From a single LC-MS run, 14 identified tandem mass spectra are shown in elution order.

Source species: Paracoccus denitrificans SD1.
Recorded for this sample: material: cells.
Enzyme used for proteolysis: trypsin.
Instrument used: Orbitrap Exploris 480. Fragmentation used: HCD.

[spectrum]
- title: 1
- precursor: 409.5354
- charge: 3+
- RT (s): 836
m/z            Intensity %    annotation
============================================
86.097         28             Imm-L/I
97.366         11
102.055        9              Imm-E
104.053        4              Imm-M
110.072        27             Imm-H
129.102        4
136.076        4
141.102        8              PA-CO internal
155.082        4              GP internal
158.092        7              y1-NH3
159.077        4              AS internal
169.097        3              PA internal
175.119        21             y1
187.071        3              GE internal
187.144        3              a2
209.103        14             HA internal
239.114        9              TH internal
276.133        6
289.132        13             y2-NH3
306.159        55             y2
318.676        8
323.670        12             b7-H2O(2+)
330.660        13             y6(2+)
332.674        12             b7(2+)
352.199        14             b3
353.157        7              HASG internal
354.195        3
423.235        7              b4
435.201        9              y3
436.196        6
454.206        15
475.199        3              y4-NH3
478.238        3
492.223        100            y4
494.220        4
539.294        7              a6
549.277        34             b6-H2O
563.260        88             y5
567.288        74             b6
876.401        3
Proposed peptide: LTHASGPAGEMR
Match probability: 99%
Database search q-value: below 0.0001
Neutral mass: 1225.584 Da
Order not shown by the fragments: L1-H3, S5-G6

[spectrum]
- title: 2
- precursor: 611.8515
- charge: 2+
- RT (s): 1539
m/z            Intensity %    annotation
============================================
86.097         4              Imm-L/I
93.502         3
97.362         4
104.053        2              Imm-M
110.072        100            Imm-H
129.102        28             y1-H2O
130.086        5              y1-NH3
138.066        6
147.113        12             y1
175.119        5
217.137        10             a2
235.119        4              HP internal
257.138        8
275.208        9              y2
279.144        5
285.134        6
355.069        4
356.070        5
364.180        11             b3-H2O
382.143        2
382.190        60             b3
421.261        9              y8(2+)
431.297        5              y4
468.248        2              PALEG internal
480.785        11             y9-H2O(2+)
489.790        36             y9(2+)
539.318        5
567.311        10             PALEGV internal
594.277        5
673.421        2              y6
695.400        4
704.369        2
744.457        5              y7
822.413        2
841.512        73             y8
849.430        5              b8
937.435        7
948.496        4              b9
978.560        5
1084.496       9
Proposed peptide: MLHPALEGVKK
Match probability: 99%
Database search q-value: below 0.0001
Neutral mass: 1221.688 Da
Order not shown by the fragments: M1-L2, L6-E7

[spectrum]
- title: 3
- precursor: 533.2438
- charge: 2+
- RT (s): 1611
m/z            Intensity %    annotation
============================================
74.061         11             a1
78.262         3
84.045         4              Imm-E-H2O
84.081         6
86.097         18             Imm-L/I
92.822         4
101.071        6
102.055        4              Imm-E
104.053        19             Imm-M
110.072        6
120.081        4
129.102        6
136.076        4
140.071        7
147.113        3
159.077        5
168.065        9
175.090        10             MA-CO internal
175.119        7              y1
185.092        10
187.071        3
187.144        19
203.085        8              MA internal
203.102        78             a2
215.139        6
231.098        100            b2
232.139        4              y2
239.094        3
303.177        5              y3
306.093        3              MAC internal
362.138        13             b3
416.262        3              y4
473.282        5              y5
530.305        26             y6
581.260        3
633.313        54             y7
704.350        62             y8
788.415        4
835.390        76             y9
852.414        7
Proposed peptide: TEMACGGLAGR
Match probability: 90%
Neutral mass: 1064.473 Da

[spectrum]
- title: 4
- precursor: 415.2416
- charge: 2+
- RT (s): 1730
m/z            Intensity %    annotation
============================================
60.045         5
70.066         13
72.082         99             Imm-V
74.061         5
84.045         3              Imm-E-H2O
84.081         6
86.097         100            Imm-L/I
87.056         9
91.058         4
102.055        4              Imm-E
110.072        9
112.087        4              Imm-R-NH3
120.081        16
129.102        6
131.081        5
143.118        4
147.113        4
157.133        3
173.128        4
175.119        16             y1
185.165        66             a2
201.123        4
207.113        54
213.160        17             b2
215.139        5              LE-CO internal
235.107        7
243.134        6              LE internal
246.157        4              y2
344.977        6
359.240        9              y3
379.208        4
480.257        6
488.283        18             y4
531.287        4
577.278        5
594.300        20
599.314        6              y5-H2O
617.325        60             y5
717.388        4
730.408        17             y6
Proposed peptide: VLEELAR
Match probability: 98%
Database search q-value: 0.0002
Neutral mass: 828.469 Da
Order not shown by the fragments: none

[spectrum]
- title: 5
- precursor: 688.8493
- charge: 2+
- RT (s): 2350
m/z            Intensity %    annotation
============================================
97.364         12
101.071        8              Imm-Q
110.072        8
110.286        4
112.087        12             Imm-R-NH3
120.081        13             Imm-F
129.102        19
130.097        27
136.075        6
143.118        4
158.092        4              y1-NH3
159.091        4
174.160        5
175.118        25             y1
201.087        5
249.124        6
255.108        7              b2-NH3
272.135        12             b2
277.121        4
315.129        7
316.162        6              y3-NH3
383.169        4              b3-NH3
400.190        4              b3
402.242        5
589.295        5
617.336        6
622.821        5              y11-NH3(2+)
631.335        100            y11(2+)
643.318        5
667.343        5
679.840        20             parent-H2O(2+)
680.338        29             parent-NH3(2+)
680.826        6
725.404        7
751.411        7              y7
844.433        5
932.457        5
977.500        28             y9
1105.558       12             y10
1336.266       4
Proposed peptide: DRQPEFSALTGR
Match probability: 90%
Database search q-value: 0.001
Neutral mass: 1375.684 Da
Order not shown by the fragments: P4-E5, F6-G11

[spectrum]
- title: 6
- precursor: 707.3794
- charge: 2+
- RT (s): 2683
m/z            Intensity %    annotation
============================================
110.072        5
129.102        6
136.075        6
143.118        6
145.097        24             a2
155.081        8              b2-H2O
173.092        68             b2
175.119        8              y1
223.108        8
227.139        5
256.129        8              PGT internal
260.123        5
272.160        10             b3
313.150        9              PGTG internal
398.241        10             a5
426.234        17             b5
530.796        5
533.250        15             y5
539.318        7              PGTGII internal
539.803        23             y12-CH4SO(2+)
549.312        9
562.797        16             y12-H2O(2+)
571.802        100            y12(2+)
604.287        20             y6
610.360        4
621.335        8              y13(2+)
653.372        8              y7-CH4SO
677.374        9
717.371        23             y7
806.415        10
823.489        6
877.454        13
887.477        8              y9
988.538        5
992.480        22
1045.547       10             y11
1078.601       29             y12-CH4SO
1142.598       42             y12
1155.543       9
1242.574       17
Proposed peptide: TAVPGTGIIAGGPM(ox)R
Match probability: 99%
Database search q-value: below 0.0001
Neutral mass: 1412.744 Da
Order not shown by the fragments: T1-A2, G7-I8, G11-M14
Probably mixed in: TASYDAEQGFGLR [z=2] - 260.123 (b3); 549.312 (y5); 677.374 (y6); 806.415 (y7); 877.454 (y8); 992.480 (y9); 1155.543 (y10); 1242.574 (y11)

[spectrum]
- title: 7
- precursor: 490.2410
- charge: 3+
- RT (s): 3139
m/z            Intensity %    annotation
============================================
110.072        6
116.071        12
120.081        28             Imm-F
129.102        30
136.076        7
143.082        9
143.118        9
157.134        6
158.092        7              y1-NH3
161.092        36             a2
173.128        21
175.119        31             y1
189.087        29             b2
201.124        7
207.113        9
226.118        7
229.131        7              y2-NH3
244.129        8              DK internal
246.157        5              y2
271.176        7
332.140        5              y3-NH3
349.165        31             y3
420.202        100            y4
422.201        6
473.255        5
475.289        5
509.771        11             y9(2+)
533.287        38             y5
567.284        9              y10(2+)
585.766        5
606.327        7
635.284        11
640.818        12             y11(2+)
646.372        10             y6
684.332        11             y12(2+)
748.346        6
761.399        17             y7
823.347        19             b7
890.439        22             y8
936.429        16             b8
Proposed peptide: TSFDKEDLLACAR
Match probability: 90%
Neutral mass: 1467.701 Da

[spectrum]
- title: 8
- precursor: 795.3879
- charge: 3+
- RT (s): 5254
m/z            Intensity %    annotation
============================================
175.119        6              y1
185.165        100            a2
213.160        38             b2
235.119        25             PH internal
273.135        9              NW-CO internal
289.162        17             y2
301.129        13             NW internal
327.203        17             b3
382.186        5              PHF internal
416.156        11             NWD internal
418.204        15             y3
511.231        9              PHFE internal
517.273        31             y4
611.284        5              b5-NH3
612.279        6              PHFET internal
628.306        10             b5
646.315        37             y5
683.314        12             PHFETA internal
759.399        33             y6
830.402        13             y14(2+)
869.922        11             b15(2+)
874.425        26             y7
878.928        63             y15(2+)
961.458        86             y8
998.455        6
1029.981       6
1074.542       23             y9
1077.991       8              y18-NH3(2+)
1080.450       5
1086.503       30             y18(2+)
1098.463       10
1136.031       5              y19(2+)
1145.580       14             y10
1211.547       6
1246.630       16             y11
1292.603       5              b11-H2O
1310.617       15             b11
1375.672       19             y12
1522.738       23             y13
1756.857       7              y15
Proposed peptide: LVNWDPHFETAISDLEVENR
Match probability: 99%
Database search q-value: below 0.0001
Neutral mass: 2383.142 Da
Order not shown by the fragments: W4-D5

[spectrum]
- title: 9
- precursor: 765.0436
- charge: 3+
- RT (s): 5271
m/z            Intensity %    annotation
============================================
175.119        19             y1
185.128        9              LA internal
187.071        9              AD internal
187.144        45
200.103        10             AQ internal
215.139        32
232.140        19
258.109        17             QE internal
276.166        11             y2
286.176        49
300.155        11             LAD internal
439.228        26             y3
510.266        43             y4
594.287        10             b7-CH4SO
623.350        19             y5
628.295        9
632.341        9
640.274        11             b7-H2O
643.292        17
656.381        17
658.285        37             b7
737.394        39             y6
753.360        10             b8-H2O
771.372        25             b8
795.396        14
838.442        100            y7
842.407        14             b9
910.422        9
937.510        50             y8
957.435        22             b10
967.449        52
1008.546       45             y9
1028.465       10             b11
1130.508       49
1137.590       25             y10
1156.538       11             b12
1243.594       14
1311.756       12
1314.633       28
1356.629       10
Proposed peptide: AGM(ox)GPEVLADAQEAVTNIAYTR
Match probability: 99%
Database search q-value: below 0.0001
Neutral mass: 2292.109 Da
Order not shown by the fragments: A1-V7

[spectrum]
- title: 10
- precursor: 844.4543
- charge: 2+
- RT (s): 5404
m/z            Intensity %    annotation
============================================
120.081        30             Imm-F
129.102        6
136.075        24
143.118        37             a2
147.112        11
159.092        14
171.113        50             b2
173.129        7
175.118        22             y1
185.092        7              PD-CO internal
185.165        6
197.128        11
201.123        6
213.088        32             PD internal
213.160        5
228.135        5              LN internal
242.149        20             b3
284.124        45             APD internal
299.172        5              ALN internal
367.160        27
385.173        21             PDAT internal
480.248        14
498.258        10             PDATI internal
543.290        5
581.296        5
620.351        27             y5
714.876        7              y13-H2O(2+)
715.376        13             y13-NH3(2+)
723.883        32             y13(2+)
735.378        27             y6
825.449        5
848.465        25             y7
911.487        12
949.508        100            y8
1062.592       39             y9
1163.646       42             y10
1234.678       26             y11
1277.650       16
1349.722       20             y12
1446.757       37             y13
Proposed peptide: GIAPDATITLDFALNR
Match probability: 99%
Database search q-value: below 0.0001
Neutral mass: 1686.894 Da
Order not shown by the fragments: G1-I2, F12-N15

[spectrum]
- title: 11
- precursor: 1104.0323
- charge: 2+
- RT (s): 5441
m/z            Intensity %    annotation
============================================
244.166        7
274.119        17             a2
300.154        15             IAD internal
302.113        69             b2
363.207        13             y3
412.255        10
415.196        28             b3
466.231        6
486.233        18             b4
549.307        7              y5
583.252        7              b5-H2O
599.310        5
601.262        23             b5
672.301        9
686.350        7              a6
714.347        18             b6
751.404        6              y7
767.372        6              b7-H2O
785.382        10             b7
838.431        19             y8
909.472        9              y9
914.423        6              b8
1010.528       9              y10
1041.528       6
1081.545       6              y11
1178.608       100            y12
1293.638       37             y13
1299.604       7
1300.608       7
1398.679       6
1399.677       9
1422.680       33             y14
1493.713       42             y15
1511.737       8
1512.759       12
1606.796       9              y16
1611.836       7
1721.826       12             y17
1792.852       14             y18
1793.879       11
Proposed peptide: DWIADLAEDPATASTTSVCLK
Match probability: 90%
Neutral mass: 2206.050 Da

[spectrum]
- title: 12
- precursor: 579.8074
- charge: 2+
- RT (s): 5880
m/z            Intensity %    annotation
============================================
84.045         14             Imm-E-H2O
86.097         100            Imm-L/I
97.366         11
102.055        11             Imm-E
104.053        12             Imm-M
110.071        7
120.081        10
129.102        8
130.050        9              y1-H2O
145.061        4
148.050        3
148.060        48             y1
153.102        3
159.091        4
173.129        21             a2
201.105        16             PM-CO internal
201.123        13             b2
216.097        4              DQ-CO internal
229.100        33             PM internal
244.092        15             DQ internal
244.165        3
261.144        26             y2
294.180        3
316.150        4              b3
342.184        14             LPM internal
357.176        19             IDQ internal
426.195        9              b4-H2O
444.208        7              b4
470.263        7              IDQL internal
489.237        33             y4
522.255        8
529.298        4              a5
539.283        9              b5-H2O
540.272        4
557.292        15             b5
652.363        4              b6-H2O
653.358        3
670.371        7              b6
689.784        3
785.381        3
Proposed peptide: SIDQLLPMIE
Match probability: 99%
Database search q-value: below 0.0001
Neutral mass: 1157.600 Da
Order not shown by the fragments: S1-I2, P7-M8

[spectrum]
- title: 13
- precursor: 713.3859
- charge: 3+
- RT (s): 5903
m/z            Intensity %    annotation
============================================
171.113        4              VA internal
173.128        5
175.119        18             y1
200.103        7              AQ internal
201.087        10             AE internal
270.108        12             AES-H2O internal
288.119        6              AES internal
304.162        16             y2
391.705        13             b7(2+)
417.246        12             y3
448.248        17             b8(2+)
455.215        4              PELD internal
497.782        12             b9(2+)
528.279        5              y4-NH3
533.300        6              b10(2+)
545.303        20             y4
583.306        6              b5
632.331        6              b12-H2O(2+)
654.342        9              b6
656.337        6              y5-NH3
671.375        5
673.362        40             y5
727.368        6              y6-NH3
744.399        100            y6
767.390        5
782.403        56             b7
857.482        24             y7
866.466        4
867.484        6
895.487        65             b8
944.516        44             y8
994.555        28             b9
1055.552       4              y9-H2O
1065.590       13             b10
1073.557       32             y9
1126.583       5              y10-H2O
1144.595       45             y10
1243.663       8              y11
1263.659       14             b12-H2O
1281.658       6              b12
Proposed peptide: KPELDAQLVAESIAQQLER
Match probability: 99%
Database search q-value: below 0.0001
Neutral mass: 2137.136 Da
Order not shown by the fragments: K1-D5

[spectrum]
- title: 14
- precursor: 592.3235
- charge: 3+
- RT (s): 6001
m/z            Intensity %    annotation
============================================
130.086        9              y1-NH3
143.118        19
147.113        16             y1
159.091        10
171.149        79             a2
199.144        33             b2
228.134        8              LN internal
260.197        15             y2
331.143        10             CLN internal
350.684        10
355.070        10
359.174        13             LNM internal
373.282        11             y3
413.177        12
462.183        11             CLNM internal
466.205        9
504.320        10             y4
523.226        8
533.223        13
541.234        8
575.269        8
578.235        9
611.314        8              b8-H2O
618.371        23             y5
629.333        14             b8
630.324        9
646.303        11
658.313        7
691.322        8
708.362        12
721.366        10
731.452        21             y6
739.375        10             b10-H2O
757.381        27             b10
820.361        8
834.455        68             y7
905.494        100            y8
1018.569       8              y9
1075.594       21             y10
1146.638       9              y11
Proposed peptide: VVSTGGGAAGIACLNMLLK
Match probability: 90%
Neutral mass: 1773.949 Da